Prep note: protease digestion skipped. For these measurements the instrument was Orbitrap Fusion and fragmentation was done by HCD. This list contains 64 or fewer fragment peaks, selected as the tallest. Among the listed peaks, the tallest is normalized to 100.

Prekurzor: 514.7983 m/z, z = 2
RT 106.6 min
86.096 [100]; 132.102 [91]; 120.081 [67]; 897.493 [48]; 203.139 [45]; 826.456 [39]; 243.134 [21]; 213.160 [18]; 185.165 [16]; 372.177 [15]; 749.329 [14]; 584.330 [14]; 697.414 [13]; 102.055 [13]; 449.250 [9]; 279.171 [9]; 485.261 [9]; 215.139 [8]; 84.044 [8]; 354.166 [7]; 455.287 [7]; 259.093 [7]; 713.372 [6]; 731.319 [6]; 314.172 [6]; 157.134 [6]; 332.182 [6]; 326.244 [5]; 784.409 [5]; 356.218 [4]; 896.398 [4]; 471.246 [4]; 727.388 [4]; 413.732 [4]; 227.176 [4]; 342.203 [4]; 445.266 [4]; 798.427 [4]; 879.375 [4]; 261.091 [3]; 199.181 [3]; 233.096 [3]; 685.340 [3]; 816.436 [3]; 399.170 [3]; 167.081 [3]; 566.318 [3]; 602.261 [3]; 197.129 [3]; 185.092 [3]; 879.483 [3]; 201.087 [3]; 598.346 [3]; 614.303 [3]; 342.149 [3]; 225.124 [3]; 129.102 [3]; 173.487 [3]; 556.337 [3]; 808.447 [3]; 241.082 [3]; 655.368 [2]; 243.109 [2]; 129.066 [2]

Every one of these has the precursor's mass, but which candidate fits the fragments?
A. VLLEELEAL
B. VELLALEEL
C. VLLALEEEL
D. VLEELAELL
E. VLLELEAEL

(A)

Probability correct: 0.90
Also possible: ILEEVLEAL, 0.05
Peak labels, taking the likeliest candidate: immonium E-H2O at 84.044, immonium L/I at 86.096, immonium E at 102.055, y1 at 132.102, a2 at 185.165, internal LL-CO at 199.181, internal EA at 201.087, y2 at 203.139, b2 at 213.160, internal LE-CO at 215.139, internal LE-H2O at 225.124, internal LL at 227.176, internal EE-H2O at 241.082, internal LE at 243.134, internal EE at 259.093, y3-H2O at 314.172, b3 at 326.244, y3 at 332.182, internal LEE-H2O at 354.166, internal LLE at 356.218, internal LEE at 372.177, y4 at 445.266, b4 at 455.287, internal LLEE at 485.261, a5 at 556.337, b5-H2O at 566.318, b5 at 584.330, y6-H2O at 685.340, b6 at 697.414, y7-H2O at 798.427, b7-H2O at 808.447, y7 at 816.436, b7 at 826.456, b8-H2O at 879.483, b8 at 897.493